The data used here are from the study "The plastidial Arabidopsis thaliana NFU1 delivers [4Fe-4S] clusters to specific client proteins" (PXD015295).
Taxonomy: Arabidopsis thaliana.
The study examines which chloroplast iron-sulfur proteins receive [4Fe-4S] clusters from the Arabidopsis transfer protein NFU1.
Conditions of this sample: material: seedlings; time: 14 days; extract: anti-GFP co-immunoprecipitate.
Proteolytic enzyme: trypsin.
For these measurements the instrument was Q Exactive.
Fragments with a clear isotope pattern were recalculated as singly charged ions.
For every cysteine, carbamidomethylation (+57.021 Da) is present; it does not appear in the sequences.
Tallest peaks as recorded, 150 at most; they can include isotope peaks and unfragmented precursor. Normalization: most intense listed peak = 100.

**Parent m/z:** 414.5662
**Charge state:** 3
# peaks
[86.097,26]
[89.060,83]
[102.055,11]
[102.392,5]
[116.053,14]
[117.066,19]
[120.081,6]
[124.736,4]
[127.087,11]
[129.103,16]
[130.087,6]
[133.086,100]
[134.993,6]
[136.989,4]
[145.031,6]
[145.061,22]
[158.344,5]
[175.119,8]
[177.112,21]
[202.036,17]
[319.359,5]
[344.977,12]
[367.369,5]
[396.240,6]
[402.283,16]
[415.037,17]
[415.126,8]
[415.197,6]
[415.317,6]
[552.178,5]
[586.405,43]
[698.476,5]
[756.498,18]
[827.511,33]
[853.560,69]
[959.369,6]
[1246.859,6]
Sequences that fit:
1. SGEDPGLALVKR (firm)
Chemical formula: C53H92N16O18
Theoretical neutral mass: 1240.6776 Da
Share of listed intensity explained: 33%
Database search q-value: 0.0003
Precursor neutral mass: 1240.677 Da
Assigned peaks:
y1	175.12
y3	402.28
y5	586.41
y8	853.56
b2	145.06
a2	117.07
imm L/I	86.10
imm E	102.06